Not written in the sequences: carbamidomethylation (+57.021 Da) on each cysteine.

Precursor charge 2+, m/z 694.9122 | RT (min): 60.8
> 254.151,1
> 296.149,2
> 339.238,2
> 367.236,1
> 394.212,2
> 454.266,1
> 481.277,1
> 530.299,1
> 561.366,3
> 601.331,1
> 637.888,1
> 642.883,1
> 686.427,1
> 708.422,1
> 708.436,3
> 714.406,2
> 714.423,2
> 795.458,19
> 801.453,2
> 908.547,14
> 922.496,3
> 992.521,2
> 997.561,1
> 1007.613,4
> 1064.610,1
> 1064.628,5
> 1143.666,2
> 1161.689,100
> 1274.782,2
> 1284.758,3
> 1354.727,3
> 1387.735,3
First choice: NIPGVISFLSLTK, secure, 99%
Mods: none | Chemical formula: C65H109N15O18 | Precursor mass error: +1.7 ppm | Matched intensity: 83% | Backbone bonds with an ion: 8 of 12 | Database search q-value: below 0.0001 | Precursor neutral mass: 1387.810 Da
Peak identities:
> 254.151,1 [internal PGV]
> 296.149,2 [unassigned]
> 339.238,2 [unassigned]
> 367.236,1 [internal IPGV]
> 394.212,2 [unassigned]
> 454.266,1 [internal PGVIS]
> 481.277,1 [b5]
> 530.299,1 [unassigned]
> 561.366,3 [y5]
> 601.331,1 [internal PGVISF]
> 637.888,1 [y12++]
> 642.883,1 [unassigned]
> 686.427,1 [unassigned]
> 708.422,1 [unassigned]
> 708.436,3 [y6]
> 714.406,2 [unassigned]
> 714.423,2 [unassigned]
> 795.458,19 [y7]
> 801.453,2 [unassigned]
> 908.547,14 [y8]
> 922.496,3 [unassigned]
> 992.521,2 [unassigned]
> 997.561,1 [unassigned]
> 1007.613,4 [y9]
> 1064.610,1 [unassigned]
> 1064.628,5 [y10]
> 1143.666,2 [y11-H2O]
> 1161.689,100 [y11]
> 1274.782,2 [y12]
> 1284.758,3 [unassigned]
> 1354.727,3 [unassigned]
> 1387.735,3 [unassigned]

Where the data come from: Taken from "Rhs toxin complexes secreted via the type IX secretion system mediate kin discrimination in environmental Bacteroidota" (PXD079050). Organism(s): Chryseobacterium nematophagum. Proteins were proteolysed with trypsin. The peptides were measured on timsTOF HT.